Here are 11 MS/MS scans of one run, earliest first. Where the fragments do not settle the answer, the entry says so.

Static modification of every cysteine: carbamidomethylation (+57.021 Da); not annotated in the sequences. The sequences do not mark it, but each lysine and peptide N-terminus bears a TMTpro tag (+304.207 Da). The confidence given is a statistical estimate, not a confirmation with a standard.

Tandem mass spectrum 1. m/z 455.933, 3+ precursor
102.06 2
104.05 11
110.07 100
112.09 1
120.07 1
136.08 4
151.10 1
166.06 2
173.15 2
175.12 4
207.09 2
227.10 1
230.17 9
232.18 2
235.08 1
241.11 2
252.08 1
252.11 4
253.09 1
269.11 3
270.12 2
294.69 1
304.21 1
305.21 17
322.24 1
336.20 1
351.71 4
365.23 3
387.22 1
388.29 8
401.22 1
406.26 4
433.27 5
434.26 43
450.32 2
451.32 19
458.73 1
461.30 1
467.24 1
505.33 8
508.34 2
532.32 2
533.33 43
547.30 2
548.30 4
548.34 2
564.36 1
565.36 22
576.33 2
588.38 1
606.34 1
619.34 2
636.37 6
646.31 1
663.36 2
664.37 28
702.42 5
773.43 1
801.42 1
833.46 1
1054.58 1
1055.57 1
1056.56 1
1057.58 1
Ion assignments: -
ID: no reliable match

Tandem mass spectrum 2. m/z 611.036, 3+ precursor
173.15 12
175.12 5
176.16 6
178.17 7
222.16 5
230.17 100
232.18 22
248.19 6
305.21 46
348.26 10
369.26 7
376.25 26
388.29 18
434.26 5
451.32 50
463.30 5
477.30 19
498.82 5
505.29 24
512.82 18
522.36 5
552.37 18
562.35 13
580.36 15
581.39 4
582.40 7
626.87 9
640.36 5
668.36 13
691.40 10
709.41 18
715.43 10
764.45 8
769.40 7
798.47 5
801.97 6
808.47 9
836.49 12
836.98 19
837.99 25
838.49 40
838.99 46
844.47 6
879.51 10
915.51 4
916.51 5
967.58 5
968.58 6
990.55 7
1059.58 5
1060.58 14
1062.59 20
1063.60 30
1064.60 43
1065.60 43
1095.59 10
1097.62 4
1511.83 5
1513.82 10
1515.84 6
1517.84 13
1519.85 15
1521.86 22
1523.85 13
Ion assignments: y1 (451.32), tag ion (305.21), b3^2 (477.30), y2 (580.36), b5^2 (562.35), y4-NH3 (691.40), b1^2 (369.26)
ID: KSELGAGEK (prob. 0.40)

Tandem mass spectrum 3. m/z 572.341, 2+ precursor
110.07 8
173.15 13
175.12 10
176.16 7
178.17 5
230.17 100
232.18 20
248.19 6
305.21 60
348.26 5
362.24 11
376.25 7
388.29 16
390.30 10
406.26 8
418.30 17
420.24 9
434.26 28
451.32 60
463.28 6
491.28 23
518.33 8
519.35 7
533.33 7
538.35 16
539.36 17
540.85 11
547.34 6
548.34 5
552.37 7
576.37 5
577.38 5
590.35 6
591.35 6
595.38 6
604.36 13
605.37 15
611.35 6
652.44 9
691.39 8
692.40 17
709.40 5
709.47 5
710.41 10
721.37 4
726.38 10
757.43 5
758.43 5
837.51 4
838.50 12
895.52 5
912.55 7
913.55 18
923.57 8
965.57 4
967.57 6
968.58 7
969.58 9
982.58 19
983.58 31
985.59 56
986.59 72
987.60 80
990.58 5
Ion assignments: -
ID: unassigned

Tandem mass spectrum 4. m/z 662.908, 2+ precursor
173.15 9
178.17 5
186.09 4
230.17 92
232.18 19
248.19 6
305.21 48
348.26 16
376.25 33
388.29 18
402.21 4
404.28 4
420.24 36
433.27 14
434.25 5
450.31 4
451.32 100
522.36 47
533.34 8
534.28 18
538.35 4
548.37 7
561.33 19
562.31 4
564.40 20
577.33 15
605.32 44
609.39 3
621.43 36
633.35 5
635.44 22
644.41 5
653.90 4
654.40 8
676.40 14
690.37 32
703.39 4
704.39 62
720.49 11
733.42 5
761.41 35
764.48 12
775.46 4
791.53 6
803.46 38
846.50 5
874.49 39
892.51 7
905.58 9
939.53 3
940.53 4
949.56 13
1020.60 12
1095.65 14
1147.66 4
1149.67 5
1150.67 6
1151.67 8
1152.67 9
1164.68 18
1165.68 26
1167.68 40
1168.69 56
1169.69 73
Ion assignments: y1 (451.32), b4 (704.39), tag ion (305.21), y2 (522.36), b3 (605.32), b6 (874.49), b5 (803.46), y3 (621.43), b1 (420.24), b2 (534.28), a3 (577.33), a4 (676.40), y4 (720.49), y6 (905.58), precursor-NH3^2 (654.40), y5 (791.53), a6 (846.50), precursor-H2O^2 (653.90), a5 (775.46)
ID: DNAVVAK (prob. 0.90)
PTMs: only the fixed ones; Explained intensity: 43%; Order not shown by the fragments: none

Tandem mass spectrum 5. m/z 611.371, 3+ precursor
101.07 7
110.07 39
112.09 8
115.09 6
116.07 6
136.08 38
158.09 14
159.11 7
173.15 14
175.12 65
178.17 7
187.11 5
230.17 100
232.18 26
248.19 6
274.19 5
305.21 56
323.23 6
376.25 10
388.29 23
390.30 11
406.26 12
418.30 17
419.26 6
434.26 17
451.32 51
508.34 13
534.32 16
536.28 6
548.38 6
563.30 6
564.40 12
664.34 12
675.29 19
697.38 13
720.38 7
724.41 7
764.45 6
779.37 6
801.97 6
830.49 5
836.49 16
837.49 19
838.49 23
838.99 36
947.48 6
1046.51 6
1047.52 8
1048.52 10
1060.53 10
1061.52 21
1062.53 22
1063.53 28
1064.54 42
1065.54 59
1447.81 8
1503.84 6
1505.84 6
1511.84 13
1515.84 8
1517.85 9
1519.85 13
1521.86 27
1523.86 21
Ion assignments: tag ion (305.21), y1 (451.32), b1 (434.26), a1 (406.26), y2 (564.40), b2 (563.30), b4 (779.37)
ID: EESEGKLK (prob. 0.75)

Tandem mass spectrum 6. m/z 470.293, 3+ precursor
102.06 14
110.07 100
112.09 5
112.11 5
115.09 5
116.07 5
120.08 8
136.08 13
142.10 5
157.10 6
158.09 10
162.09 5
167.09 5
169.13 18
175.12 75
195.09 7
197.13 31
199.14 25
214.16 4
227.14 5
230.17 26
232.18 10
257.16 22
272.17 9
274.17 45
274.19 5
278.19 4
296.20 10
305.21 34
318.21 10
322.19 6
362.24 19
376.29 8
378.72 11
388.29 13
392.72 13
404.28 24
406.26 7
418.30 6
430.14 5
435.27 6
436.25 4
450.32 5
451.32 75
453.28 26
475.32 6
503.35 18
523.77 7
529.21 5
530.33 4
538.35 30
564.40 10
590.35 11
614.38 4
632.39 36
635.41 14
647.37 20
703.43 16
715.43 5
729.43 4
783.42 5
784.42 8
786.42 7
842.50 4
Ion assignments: y1 (451.32), b3 (632.39), tag ion (305.21), y2 (538.35), b1 (404.28), b2 (503.35), b4 (703.43), y3 (635.41), Imm-E (102.06), y3^2 (318.21), a1 (376.29), b3-H2O (614.38)
ID: VVEAAPSK (prob. 0.95)
PTMs: only the fixed ones; Explained intensity: 29%; Order not shown by the fragments: none

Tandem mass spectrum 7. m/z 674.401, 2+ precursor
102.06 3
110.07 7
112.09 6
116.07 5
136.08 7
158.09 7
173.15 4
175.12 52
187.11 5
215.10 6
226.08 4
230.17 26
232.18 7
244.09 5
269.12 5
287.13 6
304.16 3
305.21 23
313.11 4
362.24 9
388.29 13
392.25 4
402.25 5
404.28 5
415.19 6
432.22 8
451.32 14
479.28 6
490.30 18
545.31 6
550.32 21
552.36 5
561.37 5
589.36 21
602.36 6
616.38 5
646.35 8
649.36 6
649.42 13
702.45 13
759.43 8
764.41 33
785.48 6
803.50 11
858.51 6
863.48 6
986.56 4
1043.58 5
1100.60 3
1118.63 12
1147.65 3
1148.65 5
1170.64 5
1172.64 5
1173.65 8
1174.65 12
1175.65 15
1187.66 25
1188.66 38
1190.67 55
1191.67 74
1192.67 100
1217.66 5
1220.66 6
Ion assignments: y1 (175.12), tag ion (305.21), b3 (589.36), b2 (490.30), b4 (702.45), b5 (803.50), y5 (646.35), y6 (759.43), y1-NH3 (158.09), b5-H2O (785.48), y7 (858.51), Imm-R-NH3 (112.09), y4 (545.31), a3 (561.37), Imm-E (102.06)
ID: NAVITEIQR (prob. 0.70); else NAVITIEQR (prob. 0.05)

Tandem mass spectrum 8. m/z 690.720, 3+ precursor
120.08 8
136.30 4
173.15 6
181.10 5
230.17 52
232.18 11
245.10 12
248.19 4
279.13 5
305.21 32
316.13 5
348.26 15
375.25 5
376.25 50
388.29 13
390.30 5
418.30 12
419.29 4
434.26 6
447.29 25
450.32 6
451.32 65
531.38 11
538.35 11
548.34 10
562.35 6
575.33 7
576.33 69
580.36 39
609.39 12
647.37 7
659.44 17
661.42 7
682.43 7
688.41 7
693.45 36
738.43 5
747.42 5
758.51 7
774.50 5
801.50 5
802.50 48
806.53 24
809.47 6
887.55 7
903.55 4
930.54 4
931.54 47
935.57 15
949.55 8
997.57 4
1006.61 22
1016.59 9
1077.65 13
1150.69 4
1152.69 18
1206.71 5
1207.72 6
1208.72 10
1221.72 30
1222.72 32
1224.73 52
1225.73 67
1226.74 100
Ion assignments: -
ID: no reliable match

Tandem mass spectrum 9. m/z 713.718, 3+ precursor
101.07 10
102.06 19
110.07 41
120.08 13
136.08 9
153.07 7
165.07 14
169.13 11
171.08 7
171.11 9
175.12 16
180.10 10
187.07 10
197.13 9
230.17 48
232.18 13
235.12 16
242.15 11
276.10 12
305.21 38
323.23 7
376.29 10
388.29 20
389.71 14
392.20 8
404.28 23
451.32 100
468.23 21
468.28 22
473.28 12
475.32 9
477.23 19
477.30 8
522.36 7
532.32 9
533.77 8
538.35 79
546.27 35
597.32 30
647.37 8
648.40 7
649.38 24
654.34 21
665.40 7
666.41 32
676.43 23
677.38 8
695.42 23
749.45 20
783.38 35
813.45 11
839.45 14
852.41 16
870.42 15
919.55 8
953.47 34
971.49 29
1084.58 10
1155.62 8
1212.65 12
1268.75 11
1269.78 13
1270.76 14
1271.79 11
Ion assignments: y1 (451.32), y2 (538.35), tag ion (305.21), b4 (783.38), y3 (666.41), b2 (597.32), y3-NH3 (649.38), b1 (468.28), b3 (654.34), y4-CH4SO (749.45), Imm-E (102.06), b5-H2O (852.41), b5 (870.42), y4 (813.45), int LAG (242.15), Imm-Q (101.07), Imm-Y (136.08), y6-CH4SO (919.55), y3-H2O (648.40)
ID: YEGESTLAGLM[Oxidation]QSK at M+1 (prob. 0.90)
PTMs: oxidation on M11; Explained intensity: 43%; Order not shown by the fragments: T6-L10

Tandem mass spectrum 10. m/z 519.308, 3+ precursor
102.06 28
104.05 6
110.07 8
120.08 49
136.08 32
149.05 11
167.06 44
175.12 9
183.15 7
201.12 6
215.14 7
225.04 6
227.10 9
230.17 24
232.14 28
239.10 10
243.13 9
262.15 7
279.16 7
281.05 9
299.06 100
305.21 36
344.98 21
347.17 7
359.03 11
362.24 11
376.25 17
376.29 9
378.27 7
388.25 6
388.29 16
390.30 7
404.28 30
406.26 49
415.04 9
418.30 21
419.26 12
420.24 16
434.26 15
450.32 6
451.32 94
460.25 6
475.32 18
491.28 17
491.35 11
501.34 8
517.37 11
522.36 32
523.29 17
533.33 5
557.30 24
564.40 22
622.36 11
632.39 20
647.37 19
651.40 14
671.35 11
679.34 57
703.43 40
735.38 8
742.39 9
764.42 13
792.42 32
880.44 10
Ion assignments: y1 (451.32), b4 (679.34), tag ion (305.21), b5 (792.42), y2 (522.36), Imm-E (102.06), b2 (491.28), b1 (376.25), y3 (651.40), Imm-M (104.05)
ID: ADMGLLEAK (prob. 0.90)
PTMs: only the fixed ones; Explained intensity: 27%; Order not shown by the fragments: M3-G4

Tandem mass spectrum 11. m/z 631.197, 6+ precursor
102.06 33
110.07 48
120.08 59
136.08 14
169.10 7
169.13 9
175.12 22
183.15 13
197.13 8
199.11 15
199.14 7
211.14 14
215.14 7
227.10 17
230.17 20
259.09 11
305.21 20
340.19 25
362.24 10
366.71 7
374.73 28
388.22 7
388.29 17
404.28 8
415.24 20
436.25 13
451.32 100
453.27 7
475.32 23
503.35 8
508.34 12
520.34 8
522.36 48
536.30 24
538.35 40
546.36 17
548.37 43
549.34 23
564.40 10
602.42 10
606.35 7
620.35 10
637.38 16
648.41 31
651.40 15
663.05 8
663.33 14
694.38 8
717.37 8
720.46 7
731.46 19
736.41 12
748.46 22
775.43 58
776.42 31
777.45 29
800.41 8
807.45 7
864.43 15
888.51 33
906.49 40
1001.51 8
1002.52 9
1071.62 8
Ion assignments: y1 (451.32), b5 (775.43), y2 (522.36), b6 (888.51), Imm-E (102.06), y4^2 (374.73), int PLE (340.19), b2 (475.32), y4 (748.46), tag ion (305.21), b3 (546.36), y3 (651.40), b1 (362.24), y13^3 (663.05), int LPLE (453.27)
ID: GLANDLPLELTGTPVPPSKDIEPAPEAK (prob. 0.90)
PTMs: only the fixed ones; Explained intensity: 36%; Order not shown by the fragments: N4-D5, P7-V15, P16-A24

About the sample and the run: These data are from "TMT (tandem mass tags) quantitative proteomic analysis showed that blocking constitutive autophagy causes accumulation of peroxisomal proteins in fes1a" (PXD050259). Sampled organism(s): Arabidopsis thaliana. Experimental condition: material: seedlings; medium: MS solid medium. Protein digestion was performed with trypsin. Fragment spectra were generated by HCD and measured on Q Exactive HF.